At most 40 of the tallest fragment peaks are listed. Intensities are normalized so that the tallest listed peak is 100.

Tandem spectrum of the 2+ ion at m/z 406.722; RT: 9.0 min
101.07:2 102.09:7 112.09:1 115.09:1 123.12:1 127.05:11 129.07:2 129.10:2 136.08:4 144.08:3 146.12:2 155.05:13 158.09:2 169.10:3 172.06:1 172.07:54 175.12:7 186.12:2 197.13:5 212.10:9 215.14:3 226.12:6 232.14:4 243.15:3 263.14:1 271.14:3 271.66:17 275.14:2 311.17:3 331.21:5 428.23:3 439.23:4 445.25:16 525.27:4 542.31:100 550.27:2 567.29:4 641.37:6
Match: GNVPNVGR (0.99)
Mods: none; Formula: C33H57N13O11; Calculated monoisotopic mass: 811.4300 Da; Bond coverage: 6 of 7; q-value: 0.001; Source protein: Xanthine/uracil/thiamine/ascorbate permease family protein (CD630_21070, Q188H4); Protein positions: 294-301
Peak labels: 112.09 = immonium R-NH3; 144.08 = a2; 155.05 = b2-NH3; 158.09 = y1-NH3; 172.07 = b2; 175.12 = y1; 197.13 = internal VP; 212.10 = internal PN; 232.14 = y2; 243.15 = a3; 263.14 = y5-NH3++; 271.14 = b3; 271.66 = y5++; 311.17 = internal NVP; 331.21 = y3; 428.23 = y4-NH3; 445.25 = y4; 525.27 = y5-NH3; 542.31 = y5; 641.37 = y6

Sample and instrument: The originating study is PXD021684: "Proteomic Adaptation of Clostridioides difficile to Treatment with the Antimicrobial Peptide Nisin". The specimen is from Clostridioides difficile 630. Sonication lysis, membrane enrichment by ultracentrifugation with high-salt/carbonate washes, cytosolic supernatant; SDS-PAGE, lanes cut into slices, in-gel trypsin digestion; nanoLC C18 80 min gradient; cytosol on LTQ Orbitrap XL top5, membrane on Q Exactive top10. Recorded for this sample: strain: 630Δerm; genotype: wild type; material: cells; medium: brain heart infusion; treatment: none (control, before nisin); time: 0 min; extract: membrane fraction; method: Q Exactive, top10 DDA. Peptides were produced with trypsin as the protease. The data were collected using HCD fragmentation.